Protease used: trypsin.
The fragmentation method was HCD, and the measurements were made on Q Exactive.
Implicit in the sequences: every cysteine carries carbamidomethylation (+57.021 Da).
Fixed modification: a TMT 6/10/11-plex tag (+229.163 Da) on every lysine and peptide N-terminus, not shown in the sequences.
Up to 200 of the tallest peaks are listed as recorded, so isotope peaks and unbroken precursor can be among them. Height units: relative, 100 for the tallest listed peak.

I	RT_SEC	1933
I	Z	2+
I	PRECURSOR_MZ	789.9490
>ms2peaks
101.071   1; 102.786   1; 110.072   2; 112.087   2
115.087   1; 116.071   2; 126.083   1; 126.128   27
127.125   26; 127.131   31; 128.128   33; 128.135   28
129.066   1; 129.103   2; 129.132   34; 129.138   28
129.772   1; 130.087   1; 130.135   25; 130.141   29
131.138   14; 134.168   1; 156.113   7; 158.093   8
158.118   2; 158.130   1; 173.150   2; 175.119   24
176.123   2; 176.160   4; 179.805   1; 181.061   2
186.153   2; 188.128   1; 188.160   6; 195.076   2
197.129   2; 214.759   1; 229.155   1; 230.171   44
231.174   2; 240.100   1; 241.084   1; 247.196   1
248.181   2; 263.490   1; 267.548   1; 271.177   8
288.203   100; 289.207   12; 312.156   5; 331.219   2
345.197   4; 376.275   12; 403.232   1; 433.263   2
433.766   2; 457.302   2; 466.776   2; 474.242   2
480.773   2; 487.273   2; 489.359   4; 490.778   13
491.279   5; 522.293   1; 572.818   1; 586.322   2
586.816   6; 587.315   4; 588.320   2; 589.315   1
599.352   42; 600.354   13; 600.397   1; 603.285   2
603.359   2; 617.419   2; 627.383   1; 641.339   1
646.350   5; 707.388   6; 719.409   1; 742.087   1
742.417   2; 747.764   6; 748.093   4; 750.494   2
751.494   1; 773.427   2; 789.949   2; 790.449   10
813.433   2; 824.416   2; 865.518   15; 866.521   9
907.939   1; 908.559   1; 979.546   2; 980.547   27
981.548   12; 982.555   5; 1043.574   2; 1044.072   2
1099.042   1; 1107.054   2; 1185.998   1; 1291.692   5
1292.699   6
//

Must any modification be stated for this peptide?
No, none.

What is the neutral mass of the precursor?
The m/z less the proton mass (1.00728), all multiplied by 2, is 1577.883 Da.

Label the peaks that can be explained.
  288.203 y2
  230.171 tag ion
  599.352 y5
  129.132 tag reporter
  128.128 tag reporter
  127.131 tag reporter
  130.141 tag reporter
  128.135 tag reporter
  129.138 tag reporter
  980.547 b4
  126.128 tag reporter
  127.125 tag reporter
  130.135 tag reporter
  175.119 y1
  865.518 b3
  131.138 tag reporter
  490.778 b4 2+
  600.354 y5 isotope
  289.207 y2 isotope
  981.548 b4 isotope
  866.521 b3 isotope
  271.177 y2-NH3
  158.093 y1-NH3
  1292.699 b7 isotope
  312.156 internal DPV
  1291.692 b7
  982.555 b4 2nd isotope
  646.350 b7 2+
  491.279 b4 2+ isotope
  112.087 imm. R-NH3
  231.174 tag ion isotope
  588.320 internal KDD
  789.949 parent 2+
  197.129 internal PV
  750.494 b2
  176.123 y1 isotope
  751.494 b2 isotope
  403.232 y3

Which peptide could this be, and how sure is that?
YKDDPVDLR (confidence 0.95)